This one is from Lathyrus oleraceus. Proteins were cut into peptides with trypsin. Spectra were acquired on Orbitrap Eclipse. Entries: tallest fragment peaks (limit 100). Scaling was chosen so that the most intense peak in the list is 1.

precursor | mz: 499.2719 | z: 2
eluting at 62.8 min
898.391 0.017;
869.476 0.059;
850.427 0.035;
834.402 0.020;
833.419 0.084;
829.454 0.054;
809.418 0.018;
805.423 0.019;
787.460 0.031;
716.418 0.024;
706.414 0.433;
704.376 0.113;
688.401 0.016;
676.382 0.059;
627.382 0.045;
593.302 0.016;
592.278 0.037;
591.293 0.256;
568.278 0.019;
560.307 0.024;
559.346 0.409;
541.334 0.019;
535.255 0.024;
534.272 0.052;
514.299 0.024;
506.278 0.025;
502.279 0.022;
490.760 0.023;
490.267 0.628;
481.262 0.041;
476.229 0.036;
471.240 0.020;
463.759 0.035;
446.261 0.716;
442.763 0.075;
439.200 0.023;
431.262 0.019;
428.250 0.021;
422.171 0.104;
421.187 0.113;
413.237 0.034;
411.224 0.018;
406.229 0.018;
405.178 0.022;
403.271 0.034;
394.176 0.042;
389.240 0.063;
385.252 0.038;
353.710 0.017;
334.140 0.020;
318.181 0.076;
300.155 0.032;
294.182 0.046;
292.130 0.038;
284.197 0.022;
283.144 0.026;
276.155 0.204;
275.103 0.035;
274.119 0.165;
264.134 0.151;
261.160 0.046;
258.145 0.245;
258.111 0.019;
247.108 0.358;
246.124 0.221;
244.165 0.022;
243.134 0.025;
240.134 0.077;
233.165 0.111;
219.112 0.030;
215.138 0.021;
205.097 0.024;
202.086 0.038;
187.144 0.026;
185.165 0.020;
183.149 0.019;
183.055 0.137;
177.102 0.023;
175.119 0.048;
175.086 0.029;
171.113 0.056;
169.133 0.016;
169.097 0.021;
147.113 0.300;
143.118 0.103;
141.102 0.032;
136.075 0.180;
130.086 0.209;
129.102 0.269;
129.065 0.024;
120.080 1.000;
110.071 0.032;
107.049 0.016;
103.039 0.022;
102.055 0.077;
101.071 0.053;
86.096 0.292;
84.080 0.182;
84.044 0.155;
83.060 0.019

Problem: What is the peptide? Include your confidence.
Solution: QYFLGLEK
Match confidence: 99%

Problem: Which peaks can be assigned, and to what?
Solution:
* 84.04 = Imm-E-18
* 84.08 = Imm-K-17
* 86.10 = Imm-L/I
* 101.07 = a1
* 102.06 = Imm-E
* 120.08 = Imm-F
* 129.10 = y1-18
* 130.09 = y1-17
* 136.08 = Imm-Y
* 143.12 = int. LG-28
* 147.11 = y1
* 171.11 = int. LG
* 215.14 = int. LE-28
* 233.17 = int. FL-28
* 243.13 = int. LE
* 258.15 = y2-18
* 261.16 = int. FL
* 264.13 = a2
* 274.12 = b2-18
* 275.10 = b2-17
* 276.16 = y2
* 284.20 = int. LGL
* 292.13 = b2
* 300.16 = int. GLE
* 318.18 = int. FLG
* 353.71 = y6^2
* 389.24 = y3
* 413.24 = int. LGLE
* 421.19 = b3-18
* 422.17 = b3-17
* 428.25 = y4-18
* 439.20 = b3
* 446.26 = y4
* 490.27 = prec-18^2
* 490.76 = prec-17^2
* 534.27 = b4-18
* 535.26 = b4-17
* 541.33 = y5-18
* 559.35 = y5
* 591.29 = b5-18
* 592.28 = b5-17
* 688.40 = y6-18
* 704.38 = b6-18
* 706.41 = y6
* 833.42 = b7-18
* 834.40 = b7-17
* 869.48 = y7

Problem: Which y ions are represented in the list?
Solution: y1, y2, y3, y4, y5, y6 and y7.

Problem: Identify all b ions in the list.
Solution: b2 and b3.